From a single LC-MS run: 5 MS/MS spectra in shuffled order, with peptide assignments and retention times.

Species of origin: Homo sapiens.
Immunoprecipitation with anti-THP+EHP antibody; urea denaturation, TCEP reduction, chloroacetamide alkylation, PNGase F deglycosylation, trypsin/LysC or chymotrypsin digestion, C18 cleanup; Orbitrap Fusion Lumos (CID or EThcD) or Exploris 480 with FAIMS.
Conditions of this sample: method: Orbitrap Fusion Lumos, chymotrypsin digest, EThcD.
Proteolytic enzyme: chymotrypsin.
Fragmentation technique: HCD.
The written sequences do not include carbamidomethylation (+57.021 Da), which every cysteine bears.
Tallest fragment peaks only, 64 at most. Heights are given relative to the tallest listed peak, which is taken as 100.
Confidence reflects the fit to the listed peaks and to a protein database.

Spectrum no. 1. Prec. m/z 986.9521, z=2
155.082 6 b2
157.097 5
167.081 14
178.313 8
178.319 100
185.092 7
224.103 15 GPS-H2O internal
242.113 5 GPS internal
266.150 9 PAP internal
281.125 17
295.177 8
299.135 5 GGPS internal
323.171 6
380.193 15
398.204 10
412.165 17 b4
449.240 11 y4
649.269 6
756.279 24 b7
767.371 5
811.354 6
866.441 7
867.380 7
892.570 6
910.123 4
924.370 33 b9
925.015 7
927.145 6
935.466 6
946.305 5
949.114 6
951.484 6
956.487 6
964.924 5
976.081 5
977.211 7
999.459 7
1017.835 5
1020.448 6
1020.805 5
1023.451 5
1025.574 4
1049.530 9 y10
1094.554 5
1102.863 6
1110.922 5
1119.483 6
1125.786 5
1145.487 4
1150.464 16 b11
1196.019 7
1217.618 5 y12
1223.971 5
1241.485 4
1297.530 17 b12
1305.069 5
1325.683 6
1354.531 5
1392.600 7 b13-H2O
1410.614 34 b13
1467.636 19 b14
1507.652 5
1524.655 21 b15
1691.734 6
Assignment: GPPCPSCPAPEFLGGPSVF (confidence 98%)
Recorded at 129.2 min

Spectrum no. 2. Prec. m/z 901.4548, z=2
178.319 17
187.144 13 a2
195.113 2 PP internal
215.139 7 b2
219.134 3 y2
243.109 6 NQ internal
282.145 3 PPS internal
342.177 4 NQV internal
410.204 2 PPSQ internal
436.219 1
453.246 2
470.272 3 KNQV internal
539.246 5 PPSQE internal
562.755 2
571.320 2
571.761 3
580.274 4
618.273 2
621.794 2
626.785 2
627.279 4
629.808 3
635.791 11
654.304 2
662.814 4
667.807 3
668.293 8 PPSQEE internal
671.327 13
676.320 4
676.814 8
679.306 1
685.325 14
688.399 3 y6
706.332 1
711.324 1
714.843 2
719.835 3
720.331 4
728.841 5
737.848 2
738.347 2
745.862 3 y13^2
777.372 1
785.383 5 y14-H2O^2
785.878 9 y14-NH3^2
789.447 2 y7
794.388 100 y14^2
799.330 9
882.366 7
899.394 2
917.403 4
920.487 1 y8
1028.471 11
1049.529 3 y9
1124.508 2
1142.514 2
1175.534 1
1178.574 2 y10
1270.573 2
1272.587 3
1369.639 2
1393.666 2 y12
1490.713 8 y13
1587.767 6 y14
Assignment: TLPPSQEEMTKNQVSL (confidence 99%)
Recorded at 57.8 min

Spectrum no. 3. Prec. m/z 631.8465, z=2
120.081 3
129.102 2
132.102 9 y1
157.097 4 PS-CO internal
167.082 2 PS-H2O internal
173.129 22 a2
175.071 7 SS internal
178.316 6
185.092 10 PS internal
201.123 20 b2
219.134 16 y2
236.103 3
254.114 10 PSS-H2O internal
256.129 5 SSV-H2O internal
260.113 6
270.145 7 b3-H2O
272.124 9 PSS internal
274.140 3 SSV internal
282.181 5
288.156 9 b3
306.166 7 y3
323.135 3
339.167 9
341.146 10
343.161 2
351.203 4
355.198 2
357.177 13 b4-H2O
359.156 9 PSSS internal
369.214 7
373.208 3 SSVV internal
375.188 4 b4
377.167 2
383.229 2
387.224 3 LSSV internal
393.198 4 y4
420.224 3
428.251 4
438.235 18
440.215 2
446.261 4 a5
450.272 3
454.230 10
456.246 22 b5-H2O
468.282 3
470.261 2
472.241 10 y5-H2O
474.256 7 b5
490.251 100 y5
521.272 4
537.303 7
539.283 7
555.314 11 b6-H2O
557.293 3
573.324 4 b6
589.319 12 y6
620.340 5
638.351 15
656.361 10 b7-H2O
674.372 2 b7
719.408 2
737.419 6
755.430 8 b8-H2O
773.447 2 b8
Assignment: SLSSVVTVPSSSL (confidence 99%)
Recorded at 92.5 min

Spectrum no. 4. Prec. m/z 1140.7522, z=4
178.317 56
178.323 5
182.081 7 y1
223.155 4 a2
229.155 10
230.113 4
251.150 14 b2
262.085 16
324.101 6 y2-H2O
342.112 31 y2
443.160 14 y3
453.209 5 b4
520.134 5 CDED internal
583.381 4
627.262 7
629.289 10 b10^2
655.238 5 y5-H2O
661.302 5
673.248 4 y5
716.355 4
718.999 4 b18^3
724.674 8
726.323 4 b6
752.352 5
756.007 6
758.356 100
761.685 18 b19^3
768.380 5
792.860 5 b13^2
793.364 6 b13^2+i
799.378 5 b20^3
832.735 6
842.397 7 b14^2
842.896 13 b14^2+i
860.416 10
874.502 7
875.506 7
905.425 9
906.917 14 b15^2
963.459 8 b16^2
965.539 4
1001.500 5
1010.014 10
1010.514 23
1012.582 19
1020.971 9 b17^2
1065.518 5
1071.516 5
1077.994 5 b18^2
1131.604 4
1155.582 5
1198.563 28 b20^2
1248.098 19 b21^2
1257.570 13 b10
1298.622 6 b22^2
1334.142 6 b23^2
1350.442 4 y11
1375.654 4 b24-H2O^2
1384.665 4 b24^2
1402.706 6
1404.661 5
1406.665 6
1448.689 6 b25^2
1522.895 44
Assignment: HLSDLCKKCDPTEVELDNQIVTATQSNICDEDSATETCY (confidence 99%)
Recorded at 116.0 min

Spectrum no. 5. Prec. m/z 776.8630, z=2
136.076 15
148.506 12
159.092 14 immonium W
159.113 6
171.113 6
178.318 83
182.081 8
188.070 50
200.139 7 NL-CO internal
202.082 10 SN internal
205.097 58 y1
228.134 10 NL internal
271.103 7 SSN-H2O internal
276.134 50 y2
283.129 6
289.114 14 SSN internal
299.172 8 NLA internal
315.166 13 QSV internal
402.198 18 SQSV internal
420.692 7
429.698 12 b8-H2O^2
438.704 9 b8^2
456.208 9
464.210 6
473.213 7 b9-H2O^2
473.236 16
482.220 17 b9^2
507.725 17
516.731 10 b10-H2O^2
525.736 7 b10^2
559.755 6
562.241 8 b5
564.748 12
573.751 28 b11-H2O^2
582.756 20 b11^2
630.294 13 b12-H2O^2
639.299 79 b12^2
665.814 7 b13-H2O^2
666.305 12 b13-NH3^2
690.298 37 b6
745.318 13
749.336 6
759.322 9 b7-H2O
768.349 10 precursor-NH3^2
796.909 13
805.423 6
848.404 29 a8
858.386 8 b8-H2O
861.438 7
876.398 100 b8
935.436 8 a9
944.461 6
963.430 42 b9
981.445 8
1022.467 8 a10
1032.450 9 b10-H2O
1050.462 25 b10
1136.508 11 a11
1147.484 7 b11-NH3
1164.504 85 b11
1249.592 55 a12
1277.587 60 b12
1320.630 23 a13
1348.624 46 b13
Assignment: SCRASQSVSSNLAW (confidence 99%)
Recorded at 43.2 min